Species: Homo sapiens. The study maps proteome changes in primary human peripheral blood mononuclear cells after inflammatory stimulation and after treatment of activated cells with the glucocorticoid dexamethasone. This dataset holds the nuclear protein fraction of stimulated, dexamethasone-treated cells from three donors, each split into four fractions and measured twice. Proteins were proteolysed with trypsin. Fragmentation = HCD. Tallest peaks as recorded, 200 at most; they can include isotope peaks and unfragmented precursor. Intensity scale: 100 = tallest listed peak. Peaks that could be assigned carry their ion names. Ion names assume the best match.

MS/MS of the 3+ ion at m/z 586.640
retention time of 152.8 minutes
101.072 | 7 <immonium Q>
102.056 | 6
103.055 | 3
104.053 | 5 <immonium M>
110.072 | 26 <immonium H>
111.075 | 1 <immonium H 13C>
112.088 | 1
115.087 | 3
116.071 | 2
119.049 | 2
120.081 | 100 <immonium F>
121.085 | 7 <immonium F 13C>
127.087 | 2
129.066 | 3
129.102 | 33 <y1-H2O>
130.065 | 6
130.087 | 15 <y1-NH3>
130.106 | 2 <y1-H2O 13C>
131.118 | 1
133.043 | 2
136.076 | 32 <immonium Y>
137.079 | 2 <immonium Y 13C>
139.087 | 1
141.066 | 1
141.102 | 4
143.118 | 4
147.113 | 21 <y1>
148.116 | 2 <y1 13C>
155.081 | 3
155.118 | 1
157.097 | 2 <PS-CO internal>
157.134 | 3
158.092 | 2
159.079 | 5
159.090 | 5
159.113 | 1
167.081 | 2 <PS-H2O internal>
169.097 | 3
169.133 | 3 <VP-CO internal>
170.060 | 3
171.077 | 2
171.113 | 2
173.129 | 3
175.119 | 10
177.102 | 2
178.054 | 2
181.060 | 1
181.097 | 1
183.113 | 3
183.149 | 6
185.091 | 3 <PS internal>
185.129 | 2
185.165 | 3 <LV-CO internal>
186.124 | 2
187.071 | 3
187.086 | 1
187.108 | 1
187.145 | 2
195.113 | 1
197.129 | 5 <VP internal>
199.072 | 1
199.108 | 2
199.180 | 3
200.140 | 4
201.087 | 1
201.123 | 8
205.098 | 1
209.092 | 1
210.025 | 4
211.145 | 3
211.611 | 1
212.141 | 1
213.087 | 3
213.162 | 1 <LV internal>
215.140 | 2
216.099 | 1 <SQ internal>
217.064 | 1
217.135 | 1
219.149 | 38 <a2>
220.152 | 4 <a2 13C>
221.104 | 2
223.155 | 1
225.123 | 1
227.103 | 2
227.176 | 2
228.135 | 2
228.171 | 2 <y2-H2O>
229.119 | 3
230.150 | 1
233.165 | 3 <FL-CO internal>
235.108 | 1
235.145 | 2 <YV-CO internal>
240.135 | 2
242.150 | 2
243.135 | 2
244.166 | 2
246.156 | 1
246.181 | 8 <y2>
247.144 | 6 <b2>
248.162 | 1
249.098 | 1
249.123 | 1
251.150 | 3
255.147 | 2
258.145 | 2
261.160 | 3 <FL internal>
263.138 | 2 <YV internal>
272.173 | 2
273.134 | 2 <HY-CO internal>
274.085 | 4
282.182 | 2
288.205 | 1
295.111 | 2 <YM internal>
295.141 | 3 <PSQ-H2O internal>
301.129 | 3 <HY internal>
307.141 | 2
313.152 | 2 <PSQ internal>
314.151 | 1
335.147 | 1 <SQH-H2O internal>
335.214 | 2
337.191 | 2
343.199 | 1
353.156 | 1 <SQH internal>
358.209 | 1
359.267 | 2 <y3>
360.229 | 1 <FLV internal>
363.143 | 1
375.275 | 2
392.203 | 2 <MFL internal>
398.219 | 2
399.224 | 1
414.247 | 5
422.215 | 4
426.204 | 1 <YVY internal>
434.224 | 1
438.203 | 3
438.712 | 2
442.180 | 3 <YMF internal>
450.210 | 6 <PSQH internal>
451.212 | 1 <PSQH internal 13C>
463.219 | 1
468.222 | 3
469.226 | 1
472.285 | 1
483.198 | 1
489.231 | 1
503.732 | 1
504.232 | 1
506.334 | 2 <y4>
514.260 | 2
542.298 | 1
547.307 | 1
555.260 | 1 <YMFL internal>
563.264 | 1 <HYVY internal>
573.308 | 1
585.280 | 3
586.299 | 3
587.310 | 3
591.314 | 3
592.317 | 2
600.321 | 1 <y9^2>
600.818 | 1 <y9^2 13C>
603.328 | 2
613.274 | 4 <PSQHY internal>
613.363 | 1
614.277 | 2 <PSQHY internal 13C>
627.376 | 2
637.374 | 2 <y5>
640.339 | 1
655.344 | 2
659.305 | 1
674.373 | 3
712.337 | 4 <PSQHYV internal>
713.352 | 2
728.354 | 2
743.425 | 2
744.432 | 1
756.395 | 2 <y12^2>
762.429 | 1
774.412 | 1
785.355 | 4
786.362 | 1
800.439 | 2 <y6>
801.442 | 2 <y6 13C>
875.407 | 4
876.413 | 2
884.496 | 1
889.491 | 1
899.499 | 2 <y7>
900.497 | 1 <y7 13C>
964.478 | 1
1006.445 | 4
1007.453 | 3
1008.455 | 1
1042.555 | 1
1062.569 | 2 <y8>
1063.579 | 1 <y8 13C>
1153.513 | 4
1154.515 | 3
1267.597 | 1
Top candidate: FVPSQHYVYMFLVK, 0.99
Mods: none
Formula: C87H124N18O19S
Calculated mass: 1756.9011 Da
Matched intensity: 58%
Bond coverage: 10 of 13
From protein: Neutrophil cytosol factor 1 (NCF1, P14598)